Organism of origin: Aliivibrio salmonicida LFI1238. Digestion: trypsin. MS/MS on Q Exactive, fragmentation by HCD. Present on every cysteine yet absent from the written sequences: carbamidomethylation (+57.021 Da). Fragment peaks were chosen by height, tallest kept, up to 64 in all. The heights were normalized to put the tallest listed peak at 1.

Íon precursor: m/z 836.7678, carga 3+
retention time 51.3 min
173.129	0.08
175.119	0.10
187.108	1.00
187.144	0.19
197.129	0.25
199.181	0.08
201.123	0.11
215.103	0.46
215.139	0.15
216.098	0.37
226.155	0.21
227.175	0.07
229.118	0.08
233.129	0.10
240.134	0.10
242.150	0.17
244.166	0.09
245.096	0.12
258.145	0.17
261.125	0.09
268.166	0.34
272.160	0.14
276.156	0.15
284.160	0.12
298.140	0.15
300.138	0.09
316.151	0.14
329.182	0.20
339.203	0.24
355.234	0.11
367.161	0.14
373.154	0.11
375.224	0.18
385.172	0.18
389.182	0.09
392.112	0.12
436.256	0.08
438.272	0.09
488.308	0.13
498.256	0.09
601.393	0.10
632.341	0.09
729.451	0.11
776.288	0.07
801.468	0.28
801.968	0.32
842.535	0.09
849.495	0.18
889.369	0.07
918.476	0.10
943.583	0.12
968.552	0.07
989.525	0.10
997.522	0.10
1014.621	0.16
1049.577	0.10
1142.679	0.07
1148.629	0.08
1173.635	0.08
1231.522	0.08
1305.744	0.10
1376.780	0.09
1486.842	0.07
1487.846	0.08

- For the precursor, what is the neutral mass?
  Evaluating 3 × (m/z − 1.00728) gives 2507.282 Da.

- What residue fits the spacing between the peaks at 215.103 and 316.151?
  The match is threonine (T): gap 101.048, residue mass 101.048.

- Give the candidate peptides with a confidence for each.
  DVTSLM[+15.9949]EDPKAYQATIQLLVEK
Confidence in the match: 99%

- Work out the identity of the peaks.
  173.129 -> int VT-CO, 187.108 -> a2, 187.144 -> int TI-CO, 197.129 -> int TI-H2O, 199.181 -> int LL-CO, 201.123 -> int VT, 215.103 -> b2, 215.139 -> int TI, 226.155 -> int PK, 227.175 -> int LL, 229.118 -> int VE, 242.150 -> int IQ, 258.145 -> y2-H2O, 261.125 -> int LM[+15.9949], 276.156 -> y2, 298.140 -> b3-H2O, 316.151 -> b3, 355.234 -> int IQL, 375.224 -> y3, 385.172 -> b4-H2O, 392.112 -> int M[+15.9949]ED, 488.308 -> y4, 498.256 -> b5-H2O, 601.393 -> y5, 729.451 -> y6, 801.468 -> y14^2, 801.968 -> y14^2 M+1, 842.535 -> y7, 889.369 -> b8-H2O, 943.583 -> y8, 1014.621 -> y9, 1142.679 -> y10, 1305.744 -> y11, 1376.780 -> y12, 1487.846 -> y13-NH3

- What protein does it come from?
  Adenine phosphoribosyltransferase (apt, B6EJ41), residues 28 to 49.

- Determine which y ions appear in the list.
  y2, y3, y4, y5, y6, y7, y8, y9, y10, y11, y12 and y14.

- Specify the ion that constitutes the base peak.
  The peak at m/z 187.108 is a2: the first 2 residues (DV), charge 1+, minus CO.

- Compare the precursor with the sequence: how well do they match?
  We calculate m/z 836.7682, so the error is -0.5 ppm.